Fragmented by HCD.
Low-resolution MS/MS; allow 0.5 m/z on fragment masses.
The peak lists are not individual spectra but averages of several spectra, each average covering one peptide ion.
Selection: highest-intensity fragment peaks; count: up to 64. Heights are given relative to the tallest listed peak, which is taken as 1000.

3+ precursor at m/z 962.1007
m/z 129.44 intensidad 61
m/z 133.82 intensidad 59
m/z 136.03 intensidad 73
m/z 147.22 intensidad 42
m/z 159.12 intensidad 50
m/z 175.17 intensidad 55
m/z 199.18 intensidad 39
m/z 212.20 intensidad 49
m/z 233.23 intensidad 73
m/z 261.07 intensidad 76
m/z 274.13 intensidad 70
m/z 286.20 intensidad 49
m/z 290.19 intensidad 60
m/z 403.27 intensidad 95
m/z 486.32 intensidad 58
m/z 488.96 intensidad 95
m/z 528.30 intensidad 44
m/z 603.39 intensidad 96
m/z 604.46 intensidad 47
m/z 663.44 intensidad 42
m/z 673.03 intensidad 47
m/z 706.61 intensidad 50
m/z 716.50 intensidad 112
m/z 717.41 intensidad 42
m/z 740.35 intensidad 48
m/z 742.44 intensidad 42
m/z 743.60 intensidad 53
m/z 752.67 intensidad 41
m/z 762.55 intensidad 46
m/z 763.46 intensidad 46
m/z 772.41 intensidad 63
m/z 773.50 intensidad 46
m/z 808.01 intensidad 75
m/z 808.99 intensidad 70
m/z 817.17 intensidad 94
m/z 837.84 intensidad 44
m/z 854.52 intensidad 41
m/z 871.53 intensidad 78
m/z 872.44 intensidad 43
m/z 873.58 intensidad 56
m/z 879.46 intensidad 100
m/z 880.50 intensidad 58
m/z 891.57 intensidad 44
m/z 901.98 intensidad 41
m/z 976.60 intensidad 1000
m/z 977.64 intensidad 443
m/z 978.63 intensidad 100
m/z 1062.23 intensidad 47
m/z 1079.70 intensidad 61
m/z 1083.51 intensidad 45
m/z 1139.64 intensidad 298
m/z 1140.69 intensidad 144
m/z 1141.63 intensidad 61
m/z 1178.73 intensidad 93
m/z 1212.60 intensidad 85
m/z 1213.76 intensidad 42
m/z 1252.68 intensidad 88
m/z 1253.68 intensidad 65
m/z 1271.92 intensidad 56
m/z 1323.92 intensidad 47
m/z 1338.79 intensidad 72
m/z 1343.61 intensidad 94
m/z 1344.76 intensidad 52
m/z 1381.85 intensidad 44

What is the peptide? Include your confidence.
ASANGGAGREPDEMC(cam)ELYPYLAEEVR 0.99

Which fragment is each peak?
175.17: y1, 274.13: y2, 403.27: y3, 603.39: y5, 716.50: y6, 879.46: y7, 976.60: y8, 488.96: y8 2+, 1139.64: y9, 1252.68: y10, 1381.85: y11, 1178.73: y19 2+, 159.12: b2, 742.44: b9, 871.53: b10, 1083.51: b12, 1212.60: b13, 1343.61: b14, 817.17: b16 2+, 873.58: b17 2+, 212.20: b3-H2O, 854.52: b10-NH3, 604.46: y5 M+1, 717.41: y6 M+1, 872.44: b10 M+1, 880.50: y7 M+1, 977.64: y8 M+1, 1140.69: y9 M+1, 1213.76: b13 M+1, 1253.68: y10 M+1, 1344.76: b14 M+1

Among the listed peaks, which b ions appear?
b2, b9, b10, b12, b13, b14, b16 and b17.